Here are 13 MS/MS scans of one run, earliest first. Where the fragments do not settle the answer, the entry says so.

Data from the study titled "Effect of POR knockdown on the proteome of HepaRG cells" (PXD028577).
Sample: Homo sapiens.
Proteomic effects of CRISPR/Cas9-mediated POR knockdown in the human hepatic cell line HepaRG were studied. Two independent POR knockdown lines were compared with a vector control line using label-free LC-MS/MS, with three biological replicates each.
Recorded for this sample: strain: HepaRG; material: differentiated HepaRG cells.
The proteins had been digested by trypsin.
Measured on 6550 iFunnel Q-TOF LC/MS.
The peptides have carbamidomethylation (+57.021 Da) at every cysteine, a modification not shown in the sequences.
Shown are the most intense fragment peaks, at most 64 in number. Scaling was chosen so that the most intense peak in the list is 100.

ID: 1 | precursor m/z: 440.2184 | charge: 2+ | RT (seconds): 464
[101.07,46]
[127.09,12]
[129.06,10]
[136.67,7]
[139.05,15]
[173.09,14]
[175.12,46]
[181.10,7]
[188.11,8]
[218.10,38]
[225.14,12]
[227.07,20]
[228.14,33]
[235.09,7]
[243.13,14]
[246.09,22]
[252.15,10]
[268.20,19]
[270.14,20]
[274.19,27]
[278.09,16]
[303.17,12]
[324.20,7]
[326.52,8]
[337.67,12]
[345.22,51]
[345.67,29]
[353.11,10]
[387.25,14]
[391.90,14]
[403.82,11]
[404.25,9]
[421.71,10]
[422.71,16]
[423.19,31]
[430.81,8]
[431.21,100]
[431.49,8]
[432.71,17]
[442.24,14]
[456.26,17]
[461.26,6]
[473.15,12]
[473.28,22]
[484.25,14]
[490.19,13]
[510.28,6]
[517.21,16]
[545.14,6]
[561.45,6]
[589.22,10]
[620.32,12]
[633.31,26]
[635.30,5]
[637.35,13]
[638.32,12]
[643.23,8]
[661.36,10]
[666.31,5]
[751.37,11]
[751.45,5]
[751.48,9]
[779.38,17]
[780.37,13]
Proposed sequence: QDYQAVR
Chance of being right: 0.99
Other candidates: nothing close
Calculated monoisotopic mass: 878.4246 Da | Share of listed intensity explained: 35% | Source protein: Plasma membrane calcium-transporting ATPase 4 (ATP2B4, P23634) | Location: 548-554 | Protein's organism: Homo sapiens
Fragment ions:
431.21 → prec-H2O^2
345.22 → y3
101.07 → a1
175.12 → y1
274.19 → y2
473.28 → y4
227.07 → b2-NH3
456.26 → y4-NH3
517.21 → b4-H2O
751.37 → y6
589.22 → b5-NH3

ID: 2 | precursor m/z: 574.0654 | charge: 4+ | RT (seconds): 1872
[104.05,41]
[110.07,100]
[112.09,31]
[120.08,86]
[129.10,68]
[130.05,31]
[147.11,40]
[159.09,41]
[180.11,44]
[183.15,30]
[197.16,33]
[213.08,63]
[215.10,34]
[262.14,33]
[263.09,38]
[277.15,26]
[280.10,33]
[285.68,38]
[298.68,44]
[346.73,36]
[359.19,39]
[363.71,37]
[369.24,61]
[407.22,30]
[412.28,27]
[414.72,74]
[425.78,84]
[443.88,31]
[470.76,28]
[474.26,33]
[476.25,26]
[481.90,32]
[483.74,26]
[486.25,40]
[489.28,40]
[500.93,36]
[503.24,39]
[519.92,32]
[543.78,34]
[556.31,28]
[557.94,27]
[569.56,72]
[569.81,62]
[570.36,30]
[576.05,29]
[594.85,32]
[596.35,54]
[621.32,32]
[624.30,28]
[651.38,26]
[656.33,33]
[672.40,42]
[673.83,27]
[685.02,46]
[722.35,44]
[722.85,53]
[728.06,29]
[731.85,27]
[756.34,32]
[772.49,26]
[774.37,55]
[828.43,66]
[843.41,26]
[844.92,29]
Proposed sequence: LKRPIELSDYIHPVCLPDK
Chance of being right: 0.90
Other candidates: nothing close
Calculated monoisotopic mass: 2292.2300 Da | Share of listed intensity explained: 35% | Source protein: Prothrombin (F2, P00735) | Location: 471-489 | Protein's organism: Bos taurus
Fragment ions:
110.07 → Imm-H
425.78 → b7^2
414.72 → y7^2
569.56 → prec-H2O^4
129.10 → y1-H2O
828.43 → y7
569.81 → prec-NH3^4
369.24 → b6^2
722.35 → y12^2
147.11 → y1
489.28 → b12^3
359.19 → y3
262.14 → y2
621.32 → y10^2
481.90 → y12^3
112.09 → Imm-R-NH3
843.41 → y14^2

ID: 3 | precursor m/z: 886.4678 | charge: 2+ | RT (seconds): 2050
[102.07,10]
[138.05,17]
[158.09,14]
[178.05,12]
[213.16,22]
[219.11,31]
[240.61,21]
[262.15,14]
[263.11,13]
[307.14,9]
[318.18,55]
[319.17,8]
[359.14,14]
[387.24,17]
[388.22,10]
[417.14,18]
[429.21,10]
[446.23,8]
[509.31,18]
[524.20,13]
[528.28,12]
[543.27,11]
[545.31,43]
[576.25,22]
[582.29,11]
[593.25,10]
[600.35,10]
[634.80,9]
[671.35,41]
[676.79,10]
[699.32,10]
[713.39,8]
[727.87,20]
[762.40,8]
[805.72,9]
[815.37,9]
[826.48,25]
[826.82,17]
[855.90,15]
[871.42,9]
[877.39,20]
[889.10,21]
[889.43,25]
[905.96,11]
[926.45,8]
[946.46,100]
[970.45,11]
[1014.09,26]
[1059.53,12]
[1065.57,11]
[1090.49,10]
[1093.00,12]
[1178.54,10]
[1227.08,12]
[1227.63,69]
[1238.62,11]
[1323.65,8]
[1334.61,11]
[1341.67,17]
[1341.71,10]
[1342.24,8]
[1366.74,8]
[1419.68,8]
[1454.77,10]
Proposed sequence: AFVLNPAIGPEGLSGSSR
Chance of being right: 0.99
Other candidates: nothing close
Calculated monoisotopic mass: 1770.9264 Da | Share of listed intensity explained: 50% | Source protein: Glucokinase regulatory protein (GCKR, Q14397) | Location: 242-259 | Protein's organism: Homo sapiens
Fragment ions:
946.46 → y10
1227.63 → y13
318.18 → b3
545.31 → b5
671.35 → y14^2
219.11 → b2
826.48 → b8
889.43 → y9
213.16 → internal-VL
727.87 → y15^2
1341.67 → y14
262.15 → y2
158.09 → y1-NH3
528.28 → b5-NH3
1059.53 → y11
1454.77 → y15
871.42 → y9-H2O
713.39 → b7
1366.74 → b14
1323.65 → y14-H2O

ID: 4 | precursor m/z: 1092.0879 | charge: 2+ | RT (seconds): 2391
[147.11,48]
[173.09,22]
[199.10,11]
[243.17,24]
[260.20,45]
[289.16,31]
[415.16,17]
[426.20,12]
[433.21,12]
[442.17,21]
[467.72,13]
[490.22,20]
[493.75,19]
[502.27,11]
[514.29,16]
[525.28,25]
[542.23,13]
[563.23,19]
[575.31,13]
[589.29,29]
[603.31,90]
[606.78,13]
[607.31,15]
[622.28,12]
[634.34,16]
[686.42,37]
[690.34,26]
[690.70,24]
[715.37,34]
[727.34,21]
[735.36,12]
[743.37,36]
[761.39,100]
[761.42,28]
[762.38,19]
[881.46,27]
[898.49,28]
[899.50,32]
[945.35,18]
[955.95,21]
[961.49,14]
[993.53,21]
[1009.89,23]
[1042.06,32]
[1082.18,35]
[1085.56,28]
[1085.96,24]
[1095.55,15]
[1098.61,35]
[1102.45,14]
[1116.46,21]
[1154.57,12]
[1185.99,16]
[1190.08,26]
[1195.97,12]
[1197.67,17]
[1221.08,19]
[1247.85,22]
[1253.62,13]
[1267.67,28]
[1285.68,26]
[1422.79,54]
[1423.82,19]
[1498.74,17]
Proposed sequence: TPSFGISAPQVSIPDVNVNLK
Chance of being right: 0.95
Other candidates: PTSFGISAPQVSIPDVNVNLK, probability 0.05
These differ by one swap of neighbours.
Calculated monoisotopic mass: 2182.1634 Da | Share of listed intensity explained: 45% | Source protein: Neuroblast differentiation-associated protein AHNAK (AHNAK, Q09666) | Location: 5184-5204 | Protein's organism: Homo sapiens
Fragment ions, assuming the first:
761.39 → b8
603.31 → b6
1422.79 → y13
147.11 → y1
260.20 → y2
686.42 → y6
743.37 → b8-H2O
1098.61 → y10
1085.56 → b11
898.49 → y8
1267.67 → b13-H2O
881.46 → y8-NH3
1285.68 → b13
690.34 → b7
243.17 → y2-NH3
490.22 → b5
1197.67 → y11
433.21 → b4
1154.57 → b12-H2O
502.27 → internal-PSFGI
199.10 → b2

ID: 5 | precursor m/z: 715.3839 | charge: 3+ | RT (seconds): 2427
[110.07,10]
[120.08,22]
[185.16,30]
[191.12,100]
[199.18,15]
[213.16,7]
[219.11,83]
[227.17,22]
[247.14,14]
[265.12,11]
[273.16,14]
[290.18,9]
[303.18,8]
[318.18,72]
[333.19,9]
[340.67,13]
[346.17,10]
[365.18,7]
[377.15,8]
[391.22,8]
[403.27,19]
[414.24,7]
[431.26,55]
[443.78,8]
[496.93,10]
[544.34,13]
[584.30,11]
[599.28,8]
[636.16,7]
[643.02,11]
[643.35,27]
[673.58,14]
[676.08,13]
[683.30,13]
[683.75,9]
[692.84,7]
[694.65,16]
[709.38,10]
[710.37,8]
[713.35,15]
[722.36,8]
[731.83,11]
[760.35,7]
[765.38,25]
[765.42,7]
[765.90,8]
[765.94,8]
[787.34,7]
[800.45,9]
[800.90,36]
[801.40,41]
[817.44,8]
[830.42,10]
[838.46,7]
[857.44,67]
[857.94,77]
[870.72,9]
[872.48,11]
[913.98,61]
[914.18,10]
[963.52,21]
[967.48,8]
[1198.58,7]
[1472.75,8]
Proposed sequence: AFVILASQFLSHDPEQLTK
Chance of being right: 0.90
Other candidates: nothing close
Calculated monoisotopic mass: 2143.1314 Da | Share of listed intensity explained: 70% | Source protein: Acyl-coenzyme A synthetase ACSM2B, mitochondrial (ACSM2B, Q68CK6) | Location: 507-525 | Protein's organism: Homo sapiens
Fragment ions:
191.12 → a2
219.11 → b2
857.94 → y15^2 M+1
318.18 → b3
857.44 → y15^2
913.98 → y16^2
431.26 → b4
801.40 → y14^2 M+1
800.90 → y14^2
185.16 → internal-VI-CO
765.38 → y13^2
227.17 → internal-IL
120.08 → Imm-F
963.52 → y17^2
403.27 → a4
199.18 → internal-IL-CO
713.35 → y12-NH3^2
247.14 → internal-FV
544.34 → b5
584.30 → y10^2
709.38 → prec-H2O^3
830.42 → y7
110.07 → Imm-H
290.18 → a3
967.48 → y8
213.16 → internal-VI

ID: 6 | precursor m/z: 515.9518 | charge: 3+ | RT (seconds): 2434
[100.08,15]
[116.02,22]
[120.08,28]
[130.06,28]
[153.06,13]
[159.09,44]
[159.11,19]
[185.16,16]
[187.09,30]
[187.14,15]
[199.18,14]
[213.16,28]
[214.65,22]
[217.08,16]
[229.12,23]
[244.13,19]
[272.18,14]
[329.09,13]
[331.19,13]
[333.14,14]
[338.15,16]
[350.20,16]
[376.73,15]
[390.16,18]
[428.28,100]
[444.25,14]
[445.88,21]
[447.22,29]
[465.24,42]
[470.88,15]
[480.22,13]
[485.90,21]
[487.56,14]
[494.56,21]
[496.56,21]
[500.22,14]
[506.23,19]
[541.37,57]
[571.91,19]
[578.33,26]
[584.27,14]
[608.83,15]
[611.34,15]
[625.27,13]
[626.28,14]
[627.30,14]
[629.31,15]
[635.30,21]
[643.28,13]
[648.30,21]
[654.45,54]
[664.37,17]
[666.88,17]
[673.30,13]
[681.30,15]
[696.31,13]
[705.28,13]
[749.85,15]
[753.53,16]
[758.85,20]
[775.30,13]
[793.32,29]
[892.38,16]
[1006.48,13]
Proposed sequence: FGLEGCEVLIPALK
Chance of being right: 0.90
Other candidates: nothing close
Calculated monoisotopic mass: 1544.8273 Da | Share of listed intensity explained: 29% | Source protein: 2-oxoglutarate dehydrogenase complex component E1 (OGDH, Q02218) | Location: 278-291 | Protein's organism: Homo sapiens
Fragment ions:
428.28 → y4
541.37 → y5
654.45 → y6
187.09 → b2-H2O
447.22 → b4
793.32 → b7
120.08 → Imm-F
214.65 → y4^2
753.53 → y7
892.38 → b8
775.30 → b7-H2O

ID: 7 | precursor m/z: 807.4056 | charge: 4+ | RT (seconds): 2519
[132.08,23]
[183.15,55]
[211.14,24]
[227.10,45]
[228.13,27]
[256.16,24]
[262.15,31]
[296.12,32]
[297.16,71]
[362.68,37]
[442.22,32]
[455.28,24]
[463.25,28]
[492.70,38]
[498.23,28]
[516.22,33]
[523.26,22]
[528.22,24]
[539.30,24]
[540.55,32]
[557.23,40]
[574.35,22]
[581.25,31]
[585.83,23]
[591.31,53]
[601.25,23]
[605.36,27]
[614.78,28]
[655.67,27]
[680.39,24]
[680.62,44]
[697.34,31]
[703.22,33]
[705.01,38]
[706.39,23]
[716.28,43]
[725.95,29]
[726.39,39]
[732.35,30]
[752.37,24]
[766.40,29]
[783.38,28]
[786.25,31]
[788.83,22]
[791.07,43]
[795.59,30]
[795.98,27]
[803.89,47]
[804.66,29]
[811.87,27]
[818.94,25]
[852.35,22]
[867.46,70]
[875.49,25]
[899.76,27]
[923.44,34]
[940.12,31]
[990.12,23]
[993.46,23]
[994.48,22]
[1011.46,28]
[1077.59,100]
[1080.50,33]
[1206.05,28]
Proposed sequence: IPEDEIWQSEPESVDVPAQPITTTFLER
Chance of being right: 0.60
Other candidates: nothing close
Fragment ions:
1077.59 → y9
867.46 → y7
183.15 → a2
1080.50 → b9-H2O
697.34 → b6
766.40 → y6
1011.46 → b8
539.30 → y9^2
211.14 → b2
993.46 → b8-H2O

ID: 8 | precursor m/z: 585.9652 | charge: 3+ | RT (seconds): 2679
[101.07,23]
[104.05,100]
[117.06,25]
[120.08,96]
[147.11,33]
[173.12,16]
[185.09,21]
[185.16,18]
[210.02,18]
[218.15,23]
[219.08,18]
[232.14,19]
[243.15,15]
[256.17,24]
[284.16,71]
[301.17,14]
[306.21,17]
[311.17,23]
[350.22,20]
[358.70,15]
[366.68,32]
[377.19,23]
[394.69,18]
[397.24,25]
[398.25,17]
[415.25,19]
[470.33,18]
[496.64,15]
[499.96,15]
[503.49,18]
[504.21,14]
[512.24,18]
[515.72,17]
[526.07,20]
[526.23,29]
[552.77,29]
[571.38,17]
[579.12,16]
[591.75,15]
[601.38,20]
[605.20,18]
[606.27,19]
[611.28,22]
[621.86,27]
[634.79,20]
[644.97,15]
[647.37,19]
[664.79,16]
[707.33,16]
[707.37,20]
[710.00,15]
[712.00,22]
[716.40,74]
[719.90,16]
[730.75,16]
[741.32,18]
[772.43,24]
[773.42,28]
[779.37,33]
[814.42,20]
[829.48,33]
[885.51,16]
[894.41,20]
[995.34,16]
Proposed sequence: GAFTFQGSMIDMPLLK
Chance of being right: 0.90
Other candidates: nothing close
Calculated monoisotopic mass: 1754.8735 Da | Share of listed intensity explained: 29% | Source protein: Citramalyl-CoA lyase, mitochondrial (CLYBL, Q8N0X4) | Location: 310-325 | Protein's organism: Homo sapiens
Fragment ions:
104.05 → Imm-M
120.08 → Imm-F
716.40 → y6
829.48 → y7
101.07 → a2
377.19 → b4
601.38 → y5
814.42 → y14^2
415.25 → y7^2
470.33 → y4
358.70 → y6^2

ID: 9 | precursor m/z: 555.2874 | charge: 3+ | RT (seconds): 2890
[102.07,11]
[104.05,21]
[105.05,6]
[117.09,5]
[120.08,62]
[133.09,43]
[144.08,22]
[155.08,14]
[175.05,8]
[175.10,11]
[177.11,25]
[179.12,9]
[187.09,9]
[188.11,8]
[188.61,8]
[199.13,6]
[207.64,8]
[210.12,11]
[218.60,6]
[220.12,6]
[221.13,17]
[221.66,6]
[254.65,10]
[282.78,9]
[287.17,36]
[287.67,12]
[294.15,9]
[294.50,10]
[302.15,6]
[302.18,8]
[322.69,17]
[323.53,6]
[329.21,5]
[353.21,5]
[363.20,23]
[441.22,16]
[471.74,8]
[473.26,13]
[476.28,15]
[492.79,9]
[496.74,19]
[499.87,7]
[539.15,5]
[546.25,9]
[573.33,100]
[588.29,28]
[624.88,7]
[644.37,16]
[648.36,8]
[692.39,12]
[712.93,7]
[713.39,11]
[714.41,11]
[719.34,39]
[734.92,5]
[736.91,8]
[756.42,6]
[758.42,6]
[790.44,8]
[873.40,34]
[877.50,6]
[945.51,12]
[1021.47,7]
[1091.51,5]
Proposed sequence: ELSSMKICAAIPTSR
Chance of being right: 0.30
Other candidates: ELSSMKICAAPITSR, probability 0.30
These differ by one swap of neighbours.
Fragment ions, assuming the first:
573.33 → y5
287.17 → y5^2
363.20 → y3
104.05 → Imm-M
322.69 → y6^2
644.37 → y6
1091.51 → b10

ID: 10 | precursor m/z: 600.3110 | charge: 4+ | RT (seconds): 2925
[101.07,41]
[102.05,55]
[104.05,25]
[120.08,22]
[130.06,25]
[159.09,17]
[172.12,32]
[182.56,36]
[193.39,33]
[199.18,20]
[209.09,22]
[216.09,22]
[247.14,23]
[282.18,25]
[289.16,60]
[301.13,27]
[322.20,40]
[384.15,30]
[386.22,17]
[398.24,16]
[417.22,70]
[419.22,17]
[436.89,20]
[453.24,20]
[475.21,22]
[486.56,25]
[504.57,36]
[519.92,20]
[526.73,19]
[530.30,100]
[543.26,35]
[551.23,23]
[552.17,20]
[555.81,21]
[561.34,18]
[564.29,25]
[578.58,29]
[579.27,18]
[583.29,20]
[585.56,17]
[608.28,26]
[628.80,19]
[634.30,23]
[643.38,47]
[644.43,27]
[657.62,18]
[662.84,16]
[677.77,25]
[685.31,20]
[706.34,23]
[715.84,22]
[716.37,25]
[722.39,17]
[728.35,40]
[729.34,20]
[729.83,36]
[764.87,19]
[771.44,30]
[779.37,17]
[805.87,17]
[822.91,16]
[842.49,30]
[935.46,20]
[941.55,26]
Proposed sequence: NWLLFACHATNEVAQLIQGGR
Chance of being right: 0.90
Other candidates: nothing close
Calculated monoisotopic mass: 2397.2012 Da | Share of listed intensity explained: 33% | Source protein: Mitochondrial pyruvate carrier 1 (MPC1, Q9Y5U8) | Location: 77-97 | Protein's organism: Homo sapiens
Fragment ions:
530.30 → y5
417.22 → y4
289.16 → y3
102.05 → Imm-E
643.38 → y6
322.20 → y6^2
842.49 → y8
771.44 → y7
301.13 → b2
941.55 → y9
120.08 → Imm-F
729.34 → b12^2
159.09 → Imm-W
386.22 → a3
805.87 → b14-NH3^2

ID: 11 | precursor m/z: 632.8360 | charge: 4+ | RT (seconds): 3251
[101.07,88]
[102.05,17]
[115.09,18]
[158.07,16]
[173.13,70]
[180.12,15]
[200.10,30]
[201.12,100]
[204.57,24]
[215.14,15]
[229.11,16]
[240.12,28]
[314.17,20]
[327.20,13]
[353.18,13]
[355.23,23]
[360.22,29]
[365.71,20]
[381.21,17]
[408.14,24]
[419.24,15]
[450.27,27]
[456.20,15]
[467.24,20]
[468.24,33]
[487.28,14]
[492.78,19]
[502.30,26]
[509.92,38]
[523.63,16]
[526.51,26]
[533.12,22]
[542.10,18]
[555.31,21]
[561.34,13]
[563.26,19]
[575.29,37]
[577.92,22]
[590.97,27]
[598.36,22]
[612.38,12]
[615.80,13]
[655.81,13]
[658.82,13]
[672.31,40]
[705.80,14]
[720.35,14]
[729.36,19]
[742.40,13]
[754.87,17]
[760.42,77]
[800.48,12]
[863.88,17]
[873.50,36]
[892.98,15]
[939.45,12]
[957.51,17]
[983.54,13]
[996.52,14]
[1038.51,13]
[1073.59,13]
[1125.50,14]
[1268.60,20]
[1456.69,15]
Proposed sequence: SLEGDLEDLKDQIAQLEASLAAAK
Chance of being right: 0.90
Other candidates: nothing close
Calculated monoisotopic mass: 2527.3017 Da | Share of listed intensity explained: 38% | Source protein: Lamin-B1 (LMNB1, P20700) | Location: 158-181 | Protein's organism: Homo sapiens
Fragment ions:
201.12 → b2
101.07 → Imm-Q
760.42 → y8
173.13 → a2
672.31 → b12^2
873.50 → y9
360.22 → y4
314.17 → internal-LEA
492.78 → y10-NH3^2
957.51 → y18^2
1456.69 → b13
892.98 → y17^2
720.35 → b13-NH3^2
742.40 → y8-H2O
983.54 → y10-H2O

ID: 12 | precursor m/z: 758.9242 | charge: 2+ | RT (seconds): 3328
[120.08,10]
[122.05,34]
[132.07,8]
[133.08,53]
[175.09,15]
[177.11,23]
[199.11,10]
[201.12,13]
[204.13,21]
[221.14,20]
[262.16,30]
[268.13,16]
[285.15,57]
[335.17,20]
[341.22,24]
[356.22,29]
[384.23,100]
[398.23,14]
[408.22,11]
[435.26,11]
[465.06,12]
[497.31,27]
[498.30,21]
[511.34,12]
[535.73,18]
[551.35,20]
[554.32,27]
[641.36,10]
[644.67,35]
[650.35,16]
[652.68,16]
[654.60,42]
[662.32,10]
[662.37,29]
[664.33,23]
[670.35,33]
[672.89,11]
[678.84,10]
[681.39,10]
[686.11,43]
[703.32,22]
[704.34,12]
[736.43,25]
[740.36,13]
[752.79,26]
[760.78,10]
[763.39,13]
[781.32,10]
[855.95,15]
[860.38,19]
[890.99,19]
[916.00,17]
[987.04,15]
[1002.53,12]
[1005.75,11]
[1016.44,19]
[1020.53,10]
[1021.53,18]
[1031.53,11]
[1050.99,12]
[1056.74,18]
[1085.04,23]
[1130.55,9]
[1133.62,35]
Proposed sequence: IGNVGIVM(ox)SLEQIK
Chance of being right: 0.55
Other candidates: nothing close
Fragment ions:
384.23 → b4
285.15 → b3
1133.62 → y10
554.32 → b6
268.13 → b3-NH3

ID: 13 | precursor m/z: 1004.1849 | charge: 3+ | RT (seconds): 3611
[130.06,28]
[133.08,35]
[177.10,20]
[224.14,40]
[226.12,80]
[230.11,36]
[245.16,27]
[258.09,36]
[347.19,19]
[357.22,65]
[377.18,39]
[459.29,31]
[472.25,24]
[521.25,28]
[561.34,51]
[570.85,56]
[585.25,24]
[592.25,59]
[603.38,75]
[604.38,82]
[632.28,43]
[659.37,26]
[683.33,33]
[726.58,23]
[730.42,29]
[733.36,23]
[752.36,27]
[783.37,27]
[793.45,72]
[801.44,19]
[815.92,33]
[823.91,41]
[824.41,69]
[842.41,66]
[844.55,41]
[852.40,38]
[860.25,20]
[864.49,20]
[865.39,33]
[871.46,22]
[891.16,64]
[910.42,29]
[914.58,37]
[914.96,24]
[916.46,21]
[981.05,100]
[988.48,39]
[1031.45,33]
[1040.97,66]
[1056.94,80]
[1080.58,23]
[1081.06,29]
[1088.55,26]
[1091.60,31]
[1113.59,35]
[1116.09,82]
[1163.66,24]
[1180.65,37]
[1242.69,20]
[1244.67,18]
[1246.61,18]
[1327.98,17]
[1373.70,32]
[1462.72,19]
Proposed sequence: SFFWNVAPGAESAVASFVTQLAAAEALQK
Chance of being right: 0.60
Other candidates: nothing close
Fragment ions:
824.41 → a7
988.48 → b9-H2O
852.40 → b7
459.29 → y4
730.42 → y7
659.37 → y6
1242.69 → y12
801.44 → y8